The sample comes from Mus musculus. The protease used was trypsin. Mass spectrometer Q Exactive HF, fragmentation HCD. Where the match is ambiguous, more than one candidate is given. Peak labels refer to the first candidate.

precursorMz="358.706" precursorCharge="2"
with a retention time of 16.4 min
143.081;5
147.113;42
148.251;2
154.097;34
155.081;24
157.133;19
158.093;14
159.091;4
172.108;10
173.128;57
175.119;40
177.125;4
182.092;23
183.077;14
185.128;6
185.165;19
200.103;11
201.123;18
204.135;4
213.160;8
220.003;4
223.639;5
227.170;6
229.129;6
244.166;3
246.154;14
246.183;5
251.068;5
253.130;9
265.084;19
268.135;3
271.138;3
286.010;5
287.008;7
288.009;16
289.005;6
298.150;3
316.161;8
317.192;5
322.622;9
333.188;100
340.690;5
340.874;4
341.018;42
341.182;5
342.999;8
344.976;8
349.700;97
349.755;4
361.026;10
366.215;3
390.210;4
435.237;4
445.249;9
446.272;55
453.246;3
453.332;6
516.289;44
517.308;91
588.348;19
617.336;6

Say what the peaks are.
143.081  AA internal
157.133  AL-CO internal
158.093  y1-NH3
172.108  a2
173.128  LS-CO internal
175.119  y1
182.092  b2-H2O
183.077  b2-NH3
185.128  AL internal
200.103  b2
201.123  LS internal
223.639  y4 2+
229.129  y2-NH3
246.154  y2
253.130  b3-H2O
271.138  b3
316.161  y3-NH3
333.188  y3
349.700  prec-H2O 2+
366.215  b4-H2O
446.272  y4
453.246  b5-H2O
517.308  y5
588.348  y6

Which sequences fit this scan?
#1 QAALSAR [99%]

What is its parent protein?
Glutathione peroxidase 3 (Gpx3, P46412), residues 218 to 224.

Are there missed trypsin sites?
No.

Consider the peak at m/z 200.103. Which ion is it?
m/z 200.103 represents b2, namely the first 2 residues (QA), charge 1+.

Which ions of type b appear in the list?
b2 and b3.